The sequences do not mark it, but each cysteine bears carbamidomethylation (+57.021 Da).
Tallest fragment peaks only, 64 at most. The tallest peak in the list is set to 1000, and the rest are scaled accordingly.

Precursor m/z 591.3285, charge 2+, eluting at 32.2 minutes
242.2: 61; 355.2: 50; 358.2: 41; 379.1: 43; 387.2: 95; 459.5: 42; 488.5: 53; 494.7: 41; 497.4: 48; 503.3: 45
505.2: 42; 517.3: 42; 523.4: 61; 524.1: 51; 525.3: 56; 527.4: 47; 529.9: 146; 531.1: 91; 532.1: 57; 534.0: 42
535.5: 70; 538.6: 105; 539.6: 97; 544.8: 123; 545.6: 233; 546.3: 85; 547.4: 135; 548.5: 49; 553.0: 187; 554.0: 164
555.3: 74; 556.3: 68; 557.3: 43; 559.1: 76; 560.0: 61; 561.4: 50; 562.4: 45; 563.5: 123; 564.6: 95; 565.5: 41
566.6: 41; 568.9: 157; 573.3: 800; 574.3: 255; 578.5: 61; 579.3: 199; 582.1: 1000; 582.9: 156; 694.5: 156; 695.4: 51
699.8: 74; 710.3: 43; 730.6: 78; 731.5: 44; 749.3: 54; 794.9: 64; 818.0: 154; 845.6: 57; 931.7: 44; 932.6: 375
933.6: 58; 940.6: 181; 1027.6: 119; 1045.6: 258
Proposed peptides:
#1 K(+8)LSNENFVSK(+8), probability 99%
PTMs: a heavy SILAC label on K1 and a heavy SILAC label on K10
Chemical formula: C39[13C]12H84N10[15N]4O17
Calculated monoisotopic mass: 1180.6423 Da
Precursor mass error: +0.1 ppm
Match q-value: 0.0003
From protein: Valine--tRNA ligase (valS, A6QHJ8)
Taxon: Staphylococcus aureus
Observed mass: 1180.642 Da
What each peak is:
- y2, 242.2
- y4, 488.5
- y9++, 523.4
- prec-H2O++, 582.1
- b6, 694.5
- b6 isotope, 695.4
- y7, 845.6
- y8, 932.6
- y8 isotope, 933.6
- b8, 940.6
- b9, 1027.6
- y9, 1045.6

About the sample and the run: The sample under study is from Staphylococcus aureus subsp. aureus str. Newman. Proteins were digested with trypsin. Fragmentation: CID. Low-resolution MS/MS; allow 0.5 m/z on fragment masses.